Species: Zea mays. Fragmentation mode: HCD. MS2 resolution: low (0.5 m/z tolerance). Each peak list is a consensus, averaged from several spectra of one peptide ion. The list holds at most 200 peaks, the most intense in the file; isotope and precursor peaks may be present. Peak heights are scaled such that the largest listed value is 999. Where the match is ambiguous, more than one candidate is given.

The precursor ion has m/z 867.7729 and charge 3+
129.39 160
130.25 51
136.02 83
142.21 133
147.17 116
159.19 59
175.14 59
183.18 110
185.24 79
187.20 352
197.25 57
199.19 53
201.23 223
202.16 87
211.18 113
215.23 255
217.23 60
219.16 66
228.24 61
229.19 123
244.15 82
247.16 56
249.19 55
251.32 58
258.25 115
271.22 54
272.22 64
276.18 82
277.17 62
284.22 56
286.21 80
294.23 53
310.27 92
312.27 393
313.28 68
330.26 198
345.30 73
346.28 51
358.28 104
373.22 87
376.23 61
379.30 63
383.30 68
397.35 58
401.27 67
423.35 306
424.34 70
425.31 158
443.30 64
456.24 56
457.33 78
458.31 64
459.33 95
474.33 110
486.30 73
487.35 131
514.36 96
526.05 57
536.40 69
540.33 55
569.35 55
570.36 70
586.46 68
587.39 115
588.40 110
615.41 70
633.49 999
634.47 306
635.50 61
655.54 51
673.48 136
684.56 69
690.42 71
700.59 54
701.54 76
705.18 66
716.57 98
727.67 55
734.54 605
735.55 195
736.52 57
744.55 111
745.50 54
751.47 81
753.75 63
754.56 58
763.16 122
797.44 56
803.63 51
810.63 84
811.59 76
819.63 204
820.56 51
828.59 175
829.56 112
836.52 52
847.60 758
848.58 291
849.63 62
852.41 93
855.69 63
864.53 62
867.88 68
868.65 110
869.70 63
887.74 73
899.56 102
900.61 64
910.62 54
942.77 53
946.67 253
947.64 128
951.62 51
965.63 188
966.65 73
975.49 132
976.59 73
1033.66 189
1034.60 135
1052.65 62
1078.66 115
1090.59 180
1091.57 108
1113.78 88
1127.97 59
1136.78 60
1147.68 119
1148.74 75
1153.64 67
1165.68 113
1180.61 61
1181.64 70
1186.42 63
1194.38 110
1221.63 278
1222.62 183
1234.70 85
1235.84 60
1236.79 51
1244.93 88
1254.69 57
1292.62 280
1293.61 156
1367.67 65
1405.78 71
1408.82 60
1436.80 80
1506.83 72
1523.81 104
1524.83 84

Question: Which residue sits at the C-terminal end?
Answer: K, that is, lysine.

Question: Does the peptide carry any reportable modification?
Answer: No, none to report.

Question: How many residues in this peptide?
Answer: Length: 23 residues.

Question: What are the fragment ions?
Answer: {"147.17": "y1+ +K", "276.18": "y2+ +E", "423.35": "y3+ +F", "536.40": "y4+ +L", "633.49": "y5+ +P", "734.54": "y6+ +T", "847.60": "y7+ +I", "946.67": "y8+ +V", "1033.66": "y9+ +S", "1436.80": "y13+", "1523.81": "y14+ +S", "887.74": "y16++ +HL", "951.62": "y17++ +Q", "1136.78": "y20++ +QEL", "1194.38": "y21++ +D", "1244.93": "y22++ +T", "215.23": "b2+ +IT", "330.26": "b3+ +D", "587.39": "b5+ +QE", "700.59": "b6+ +L", "965.63": "b8+ +QH", "1078.66": "b9+ +L", "1165.68": "b10+ +S", "1367.67": "b12+ +SD", "684.56": "b12++", "258.25": "y2-H2O+", "197.25": "b2-H2O+", "312.27": "b3-H2O+", "569.35": "b5-H2O+", "570.36": "b5-NH3+", "187.20": "a2+", "828.59": "b7+ or b15++", "1147.68": "y10+ or b10-H2O+", "1234.70": "y11+ or b11-H2O+", "634.47": "y5+ M+1", "735.55": "y6+ M+1", "848.58": "y7+ M+1", "947.64": "y8+ M+1", "966.65": "b8+ M+1", "1034.60": "y9+ M+1", "1524.83": "y14+ M+1"}

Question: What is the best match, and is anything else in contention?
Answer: ITDQELQHLSSDSNSVITPLFEK (prob. 99%)